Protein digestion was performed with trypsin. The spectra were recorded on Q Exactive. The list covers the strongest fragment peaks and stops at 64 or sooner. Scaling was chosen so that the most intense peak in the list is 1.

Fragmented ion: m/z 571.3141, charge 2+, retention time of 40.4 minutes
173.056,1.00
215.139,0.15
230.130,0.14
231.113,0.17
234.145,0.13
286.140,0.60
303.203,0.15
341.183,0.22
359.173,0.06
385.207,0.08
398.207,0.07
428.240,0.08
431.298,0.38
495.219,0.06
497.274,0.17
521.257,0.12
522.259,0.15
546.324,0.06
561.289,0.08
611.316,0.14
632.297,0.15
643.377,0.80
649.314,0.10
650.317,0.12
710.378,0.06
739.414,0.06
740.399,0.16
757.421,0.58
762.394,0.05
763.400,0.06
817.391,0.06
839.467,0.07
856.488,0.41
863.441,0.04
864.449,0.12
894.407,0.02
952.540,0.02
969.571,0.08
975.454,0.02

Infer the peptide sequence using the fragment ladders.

The precursor m/z of 571.3141 at charge 2+ translates to a neutral mass of 1140.614 Da.

Stepping through the y ions from the C-terminus, beginning from water plus a proton (19.018):
y? 303.203: +284.185 = a gap (could be K + R, in either order)
y? 431.298: +128.095 = K
y? 546.324: +115.026 = D
y? 643.377: +97.053 = P
y? 757.421: +114.044 = N
y? 856.488: +99.067 = V
y? 969.571: +113.083 = L/I
Final y -> MH+: 172.05 = a gap (could be D + G, in either order)

Reading the b ions from the N-terminus, with a proton (1.007) as the start:
b? 173.056: +172.049 = a gap (could be D + G, in either order)
b? 286.140: +113.084 = L/I
b? 385.207: +99.067 = V

Sequence with mass gaps: <172.049>LVNPDK<284.185>. L = Leu or Ile.

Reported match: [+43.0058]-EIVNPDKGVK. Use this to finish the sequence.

[+43.0058]-E weighs 172.048, for the gap of 172.049.
GVK weighs 284.185, for the gap of 284.185.
The peptide's calculated mass is 1140.614 Da.

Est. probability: 90%
Peak identities: 173.06 is b1, 286.14 is b2, 303.20 is y3, 341.18 is PDK internal, 385.21 is b3, 398.21 is PDKG internal, 431.30 is y4, 497.27 is PDKGV internal, 546.32 is y5, 643.38 is y6, 739.41 is y7-H2O, 740.40 is y7-NH3, 757.42 is y7, 839.47 is y8-NH3, 856.49 is y8, 952.54 is y9-NH3, 969.57 is y9